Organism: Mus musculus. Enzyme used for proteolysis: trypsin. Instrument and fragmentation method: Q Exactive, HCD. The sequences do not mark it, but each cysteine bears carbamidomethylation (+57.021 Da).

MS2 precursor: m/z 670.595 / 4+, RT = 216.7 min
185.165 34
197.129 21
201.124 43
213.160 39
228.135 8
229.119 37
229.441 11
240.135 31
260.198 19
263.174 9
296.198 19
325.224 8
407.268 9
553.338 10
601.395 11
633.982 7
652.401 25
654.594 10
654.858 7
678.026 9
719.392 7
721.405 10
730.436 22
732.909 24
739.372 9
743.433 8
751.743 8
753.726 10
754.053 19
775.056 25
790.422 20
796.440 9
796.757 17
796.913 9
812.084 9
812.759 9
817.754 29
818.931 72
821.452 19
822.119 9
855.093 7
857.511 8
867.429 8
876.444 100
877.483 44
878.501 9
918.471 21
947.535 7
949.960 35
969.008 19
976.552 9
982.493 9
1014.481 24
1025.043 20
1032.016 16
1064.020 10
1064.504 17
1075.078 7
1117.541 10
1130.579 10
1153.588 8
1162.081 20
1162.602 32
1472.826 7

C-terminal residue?
Lysine (K)

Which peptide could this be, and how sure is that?
1. VEKPVVEM[+15.9949]DGDEMTRIIWQFIK (confidence 99%)

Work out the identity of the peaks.
260.198  y(2)
407.268  y(3)
721.405  y(5)
732.909  y(11)(2+)
790.422  y(12)(2+)
818.931  y(13)(2+)
876.444  y(14)(2+)
949.960  y(15)(2+)
1014.481  y(16)(2+)
1064.020  y(17)(2+)
1162.081  y(19)(2+)
775.056  y(19)(3+)
817.754  y(20)(3+)
229.119  b(2)
553.338  b(5)
652.401  b(6)
982.493  y(16)-64(2+)
1032.016  y(17)-64(2+)
1064.504  b(18)-17(2+)
201.124  a(2)
654.594  precursor-64(4+)
197.129  PV internal
296.198  PVV internal
325.224  KPV internal